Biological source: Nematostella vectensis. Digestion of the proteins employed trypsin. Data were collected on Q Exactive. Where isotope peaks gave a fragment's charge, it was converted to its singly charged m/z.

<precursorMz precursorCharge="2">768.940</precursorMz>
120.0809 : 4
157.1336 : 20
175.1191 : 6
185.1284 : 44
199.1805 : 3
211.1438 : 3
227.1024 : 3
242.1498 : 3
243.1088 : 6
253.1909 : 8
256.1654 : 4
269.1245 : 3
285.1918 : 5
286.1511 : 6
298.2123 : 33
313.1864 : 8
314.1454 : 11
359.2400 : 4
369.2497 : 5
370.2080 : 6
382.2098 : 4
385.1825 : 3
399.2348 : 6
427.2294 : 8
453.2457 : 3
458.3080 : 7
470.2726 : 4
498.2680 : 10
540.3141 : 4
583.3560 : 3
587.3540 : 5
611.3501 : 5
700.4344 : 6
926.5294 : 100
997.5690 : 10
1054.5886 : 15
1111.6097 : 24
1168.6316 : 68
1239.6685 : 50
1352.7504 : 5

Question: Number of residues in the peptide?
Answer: 16 residues.

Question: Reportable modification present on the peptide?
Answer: No, nothing to report.

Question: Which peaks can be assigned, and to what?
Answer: 175.12 -> y1 | 359.24 -> y3 | 458.31 -> y4 | 587.35 -> y5 | 700.43 -> y6 | 926.53 -> y8 | 997.57 -> y9 | 1054.59 -> y10 | 1111.61 -> y11 | 1168.63 -> y12 | 1239.67 -> y13 | 1352.75 -> y14 | 185.13 -> b2 | 298.21 -> b3 | 369.25 -> b4 | 540.31 -> b7 | 611.35 -> b8 | 157.13 -> a2 | 583.36 -> a8 | 227.10 -> int. PE | 242.15 -> int. IAG | 243.11 -> int. AGGG

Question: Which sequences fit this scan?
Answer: ALIAGGGAPEIEVALR
Certainty: confident

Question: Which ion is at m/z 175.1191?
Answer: The peak at m/z 175.1191 is y1: the last residue (R), charge 1+.

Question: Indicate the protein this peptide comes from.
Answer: T-complex protein 1 subunit delta (NEMVEDRAFT_v1g176357, A7T288), residues 367 to 382.